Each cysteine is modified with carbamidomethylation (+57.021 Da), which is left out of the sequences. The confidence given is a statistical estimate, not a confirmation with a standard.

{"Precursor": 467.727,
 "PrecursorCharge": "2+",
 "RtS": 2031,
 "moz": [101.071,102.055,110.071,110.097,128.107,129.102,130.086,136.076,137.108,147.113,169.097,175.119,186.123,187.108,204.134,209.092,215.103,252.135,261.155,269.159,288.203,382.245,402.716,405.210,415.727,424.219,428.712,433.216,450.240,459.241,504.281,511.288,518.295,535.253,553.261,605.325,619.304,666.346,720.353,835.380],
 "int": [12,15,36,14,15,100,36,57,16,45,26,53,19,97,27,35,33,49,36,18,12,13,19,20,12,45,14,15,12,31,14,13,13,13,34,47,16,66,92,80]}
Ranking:
1. VN(+0.98)DSLTER, probability 99%
Calculated monoisotopic mass: 933.4403 Da
Share of listed intensity explained: 34%
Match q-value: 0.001
Fragment assignments:
175.119 → y1
405.210 → y3
518.295 → y4
605.325 → y5
720.353 → y6
835.380 → y7
215.103 → b2
187.108 → a2
102.055 → Imm-E

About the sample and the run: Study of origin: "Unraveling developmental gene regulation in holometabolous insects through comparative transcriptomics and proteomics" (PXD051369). The specimen is from Bombyx mori. The sample: material: whole animal; time: egg, freshly laid (white); stage: egg. Digestion protease: trypsin. Mass spectrometer Orbitrap Exploris 480, fragmentation HCD.